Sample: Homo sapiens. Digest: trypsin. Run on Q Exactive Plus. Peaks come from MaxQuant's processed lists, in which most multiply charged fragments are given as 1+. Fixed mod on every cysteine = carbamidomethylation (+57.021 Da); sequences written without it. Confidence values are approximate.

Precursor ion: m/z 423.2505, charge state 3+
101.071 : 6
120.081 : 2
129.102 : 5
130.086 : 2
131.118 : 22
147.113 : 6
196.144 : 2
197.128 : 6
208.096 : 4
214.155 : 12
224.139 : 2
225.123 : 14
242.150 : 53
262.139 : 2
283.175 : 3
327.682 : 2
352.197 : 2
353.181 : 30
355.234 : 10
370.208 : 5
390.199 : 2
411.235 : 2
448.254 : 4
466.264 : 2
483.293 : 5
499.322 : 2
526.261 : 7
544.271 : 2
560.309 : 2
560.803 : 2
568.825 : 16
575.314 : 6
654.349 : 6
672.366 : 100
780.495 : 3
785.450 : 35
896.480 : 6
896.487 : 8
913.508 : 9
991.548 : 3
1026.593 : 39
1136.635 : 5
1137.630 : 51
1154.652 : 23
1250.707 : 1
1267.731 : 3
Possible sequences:
#1 IQLQLPGKQDK, probability 99%
Calculated mass: 1266.7296 Da | Mass error: +0.1 ppm | Intensity explained: 82% | Bond coverage: 9 of 10 | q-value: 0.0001 | From protein: Rho guanine nucleotide exchange factor 10 (ARHGEF10, O15013)
Annotated peaks: y1 = 147.113, y2 = 262.139, y3 = 390.199, y5 = 575.314, y6 = 672.366, y7 = 785.450, y8 = 913.508, y9 = 1026.593, y10 = 1154.652, b2 = 242.150, b3 = 355.234, b4 = 483.293, y1-H2O = 129.102, y1-NH3 = 130.086, y6-H2O++ = 327.682, y8-NH3 = 896.487, y8-H2O++ = 448.254, y10-H2O = 1136.635, y10-NH3 = 1137.630, y10-H2O++ = 568.825, b2-H2O = 224.139, b2-NH3 = 225.123, b4-NH3 = 466.264, a2 = 214.155, precursor = 1267.731, internal PGK = 283.175, internal QLQ = 370.208, internal PGKQ = 411.235, internal PGKQD = 526.261, imm Q = 101.071